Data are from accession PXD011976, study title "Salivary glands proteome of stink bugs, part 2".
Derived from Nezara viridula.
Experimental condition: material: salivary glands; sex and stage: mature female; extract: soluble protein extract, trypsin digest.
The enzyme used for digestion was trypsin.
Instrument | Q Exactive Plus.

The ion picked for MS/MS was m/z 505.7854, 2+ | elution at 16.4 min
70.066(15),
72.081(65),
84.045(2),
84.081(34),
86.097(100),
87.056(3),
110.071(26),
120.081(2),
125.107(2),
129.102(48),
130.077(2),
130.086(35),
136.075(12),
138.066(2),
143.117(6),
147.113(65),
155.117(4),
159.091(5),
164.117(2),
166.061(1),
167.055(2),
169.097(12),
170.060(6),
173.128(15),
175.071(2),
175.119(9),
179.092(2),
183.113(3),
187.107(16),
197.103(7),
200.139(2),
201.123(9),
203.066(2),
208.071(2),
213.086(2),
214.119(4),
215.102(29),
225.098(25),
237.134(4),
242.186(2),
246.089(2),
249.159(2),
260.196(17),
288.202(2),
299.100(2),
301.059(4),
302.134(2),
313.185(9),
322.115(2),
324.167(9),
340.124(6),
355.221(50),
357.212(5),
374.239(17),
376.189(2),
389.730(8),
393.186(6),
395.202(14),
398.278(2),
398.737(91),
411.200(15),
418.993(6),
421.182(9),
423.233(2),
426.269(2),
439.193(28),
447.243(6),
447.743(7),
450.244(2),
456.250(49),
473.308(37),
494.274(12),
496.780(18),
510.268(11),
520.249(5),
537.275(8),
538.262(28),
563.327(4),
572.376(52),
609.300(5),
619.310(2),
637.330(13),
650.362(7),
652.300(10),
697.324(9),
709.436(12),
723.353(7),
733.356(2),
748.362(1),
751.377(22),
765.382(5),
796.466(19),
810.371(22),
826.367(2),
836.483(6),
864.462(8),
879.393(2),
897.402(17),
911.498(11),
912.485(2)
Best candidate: VDSHVVNIK
Estimated confidence: 99%
Modifications: none; Theoretical neutral mass: 1009.5556 Da; Explained intensity: 79%; Bond coverage: 8 of 8; Protein's organism: Nezara viridula; Precursor neutral mass: 1009.556 Da
Fragment assignments: [(86.097, "immonium L/I"), (398.737, "y7(2+)"), (147.113, "y1"), (72.081, "immonium V"), (572.376, "y5"), (355.221, "y6(2+)"), (456.250, "y8(2+)"), (129.102, "y1-H2O"), (473.308, "y4"), (130.086, "y1-NH3"), (84.081, "immonium K-NH3"), (215.102, "b2"), (439.193, "b4"), (538.262, "b5"), (110.071, "immonium H"), (225.098, "internal SH"), (751.377, "b7"), (796.466, "y7"), (496.780, "prec-H2O(2+)"), (260.196, "y2"), (374.239, "y3"), (187.107, "a2"), (411.200, "a4"), (637.330, "b6"), (709.436, "y6"), (911.498, "y8"), (510.268, "a5"), (421.182, "b4-H2O"), (313.185, "internal VVN"), (324.167, "internal SHV"), (389.730, "y7-H2O(2+)"), (864.462, "b8"), (447.743, "y8-H2O(2+) 13C"), (197.103, "internal SH-CO"), (340.124, "internal DSH"), (447.243, "y8-H2O(2+)"), (520.249, "b5-H2O"), (357.212, "y3-NH3"), (237.134, "internal HV"), (214.119, "internal VN"), (87.056, "immonium N"), (733.356, "b7-H2O"), (376.189, "b7(2+)"), (322.115, "internal DSH-H2O"), (242.186, "y2-H2O"), (203.066, "internal DS"), (423.233, "internal SHVV"), (426.269, "internal VVNI"), (302.134, "b3"), (175.071, "internal DS-CO"), (450.244, "internal HVVN")]
Likely also present: LSSNDVGYR (2+, m/z 505.75): y1 175.119, b2 201.123, y3 395.202, y4 494.274, y5 609.300, y7 810.371, y8 897.402